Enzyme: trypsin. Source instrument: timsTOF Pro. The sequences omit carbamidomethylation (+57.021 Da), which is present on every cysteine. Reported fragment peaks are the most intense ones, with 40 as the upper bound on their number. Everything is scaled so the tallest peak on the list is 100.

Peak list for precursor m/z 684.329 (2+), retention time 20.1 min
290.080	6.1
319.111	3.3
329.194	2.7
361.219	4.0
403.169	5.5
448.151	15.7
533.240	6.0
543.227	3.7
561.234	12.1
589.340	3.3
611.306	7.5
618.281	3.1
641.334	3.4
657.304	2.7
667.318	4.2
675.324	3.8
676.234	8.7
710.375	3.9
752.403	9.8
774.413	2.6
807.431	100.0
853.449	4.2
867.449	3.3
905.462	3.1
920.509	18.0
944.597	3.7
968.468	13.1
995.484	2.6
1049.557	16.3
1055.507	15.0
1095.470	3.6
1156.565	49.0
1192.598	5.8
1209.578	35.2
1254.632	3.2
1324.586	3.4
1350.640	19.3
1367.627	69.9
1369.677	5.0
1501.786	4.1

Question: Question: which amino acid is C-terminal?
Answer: Lysine (K).

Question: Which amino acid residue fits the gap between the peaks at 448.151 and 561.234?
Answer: Observed difference: 113.083. Matching residue: leucine or isoleucine (L/I). Residue mass: 113.084.

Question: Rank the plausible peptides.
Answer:
- SACELPVTYEAK (confidence 0.99)

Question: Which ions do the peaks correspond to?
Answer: internal CE = 290.080 | b3 = 319.111 | internal CEL = 403.169 | b4 = 448.151 | a5 = 533.240 | b5-18 = 543.227 | b5 = 561.234 | y5 = 611.306 | parent-18^2+ = 675.324 | y6 = 710.375 | y7 = 807.431 | y8 = 920.509 | y9 = 1049.557 | y10 = 1209.578

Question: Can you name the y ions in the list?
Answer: y5, y6, y7, y8, y9 and y10.

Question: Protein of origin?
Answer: Titin (L914_14944, W2MTN9), residues 10505 to 10516; it is shared, with other genes numbering 3.

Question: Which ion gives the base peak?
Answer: The ion at m/z 807.431 is y7, corresponding to the last 7 residues (PVTYEAK), charge 1+.